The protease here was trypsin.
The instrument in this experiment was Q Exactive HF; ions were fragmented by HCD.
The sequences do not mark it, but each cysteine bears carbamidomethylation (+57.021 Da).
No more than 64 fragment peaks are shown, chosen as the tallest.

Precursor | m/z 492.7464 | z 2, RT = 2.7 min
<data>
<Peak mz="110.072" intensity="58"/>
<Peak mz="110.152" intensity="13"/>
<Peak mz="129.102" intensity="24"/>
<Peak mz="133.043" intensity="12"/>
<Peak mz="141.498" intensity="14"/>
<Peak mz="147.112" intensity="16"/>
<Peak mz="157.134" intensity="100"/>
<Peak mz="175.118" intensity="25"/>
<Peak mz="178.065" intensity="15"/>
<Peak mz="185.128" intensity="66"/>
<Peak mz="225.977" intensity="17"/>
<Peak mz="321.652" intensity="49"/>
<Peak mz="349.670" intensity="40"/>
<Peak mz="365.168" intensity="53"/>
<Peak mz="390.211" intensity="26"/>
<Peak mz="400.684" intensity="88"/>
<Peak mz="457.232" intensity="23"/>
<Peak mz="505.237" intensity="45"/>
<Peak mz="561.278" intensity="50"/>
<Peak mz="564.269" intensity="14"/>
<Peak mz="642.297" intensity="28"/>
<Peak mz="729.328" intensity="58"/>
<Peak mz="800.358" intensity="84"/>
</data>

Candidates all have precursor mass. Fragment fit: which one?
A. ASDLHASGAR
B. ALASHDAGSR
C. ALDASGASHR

ALASHDAGSR, option B. Ion types: b and y; matched: 3 for A, 11 for B and 5 for C.

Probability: 99%
Assigned peaks: 110.072 -> immonium H, 157.134 -> a2, 175.118 -> y1, 185.128 -> b2, 321.652 -> y6^2, 365.168 -> y7^2, 390.211 -> y4, 400.684 -> y8^2, 457.232 -> y9^2, 505.237 -> y5, 642.297 -> y6, 729.328 -> y7, 800.358 -> y8